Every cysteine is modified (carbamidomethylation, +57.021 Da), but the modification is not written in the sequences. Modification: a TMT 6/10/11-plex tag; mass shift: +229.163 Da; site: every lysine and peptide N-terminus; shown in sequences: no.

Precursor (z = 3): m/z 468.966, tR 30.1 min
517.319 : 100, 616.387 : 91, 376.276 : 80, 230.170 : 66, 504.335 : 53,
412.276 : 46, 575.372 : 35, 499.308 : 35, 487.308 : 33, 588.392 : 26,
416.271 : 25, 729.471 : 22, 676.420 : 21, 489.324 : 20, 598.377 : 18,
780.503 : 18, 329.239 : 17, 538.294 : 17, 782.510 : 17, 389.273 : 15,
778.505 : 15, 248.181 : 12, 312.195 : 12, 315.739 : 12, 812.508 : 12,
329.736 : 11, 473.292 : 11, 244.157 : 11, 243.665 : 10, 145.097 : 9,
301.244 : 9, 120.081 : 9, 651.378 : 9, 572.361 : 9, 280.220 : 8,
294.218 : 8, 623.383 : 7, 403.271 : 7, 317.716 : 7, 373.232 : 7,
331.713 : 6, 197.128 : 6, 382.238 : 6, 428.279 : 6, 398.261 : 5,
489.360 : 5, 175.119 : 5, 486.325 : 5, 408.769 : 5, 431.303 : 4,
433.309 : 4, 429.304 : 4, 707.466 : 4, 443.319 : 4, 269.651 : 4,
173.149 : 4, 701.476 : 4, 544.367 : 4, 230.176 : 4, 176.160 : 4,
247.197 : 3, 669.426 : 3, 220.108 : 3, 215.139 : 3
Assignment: VSTVLTAQK, probability 0.99
Mods: only the fixed ones | Chemical formula: C57[13C]8H115N13[15N]2O18 | Precursor neutral mass: 1403.876 Da
Peak labels:
517.319 : 100 = b3, 616.387 : 91 = b4, 376.276 : 80 = y1, 230.170 : 66 = whole tag, 504.335 : 53 = y2,
412.276 : 46 = none, 575.372 : 35 = y3, 499.308 : 35 = b3-H2O, 487.308 : 33 = y2-NH3, 588.392 : 26 = a4,
416.271 : 25 = b2, 729.471 : 22 = b5, 676.420 : 21 = y4, 489.324 : 20 = a3, 598.377 : 18 = b4-H2O,
780.503 : 18 = none, 329.239 : 17 = b1, 538.294 : 17 = none, 782.510 : 17 = none, 389.273 : 15 = none,
778.505 : 15 = none, 248.181 : 12 = none, 312.195 : 12 = none, 315.739 : 12 = none, 812.508 : 12 = b6-H2O,
329.736 : 11 = none, 473.292 : 11 = none, 244.157 : 11 = y2-NH3 2+, 243.665 : 10 = none, 145.097 : 9 = none,
301.244 : 9 = a1, 120.081 : 9 = none, 651.378 : 9 = none, 572.361 : 9 = none, 280.220 : 8 = none,
294.218 : 8 = none, 623.383 : 7 = none, 403.271 : 7 = none, 317.716 : 7 = none, 373.232 : 7 = none,
331.713 : 6 = none, 197.128 : 6 = internal LT-H2O, 382.238 : 6 = none, 428.279 : 6 = none, 398.261 : 5 = b2-H2O,
489.360 : 5 = none, 175.119 : 5 = none, 486.325 : 5 = y2-H2O, 408.769 : 5 = none, 431.303 : 4 = none,
433.309 : 4 = none, 429.304 : 4 = none, 707.466 : 4 = none, 443.319 : 4 = none, 269.651 : 4 = none,
173.149 : 4 = none, 701.476 : 4 = a5, 544.367 : 4 = none, 230.176 : 4 = none, 176.160 : 4 = none,
247.197 : 3 = none, 669.426 : 3 = none, 220.108 : 3 = none, 215.139 : 3 = internal LT

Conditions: The sample under study is from Rattus norvegicus. Sample details: material: whole brain. Enzyme used for proteolysis: trypsin. The measurements used Orbitrap Fusion as the mass spectrometer and HCD for fragmentation.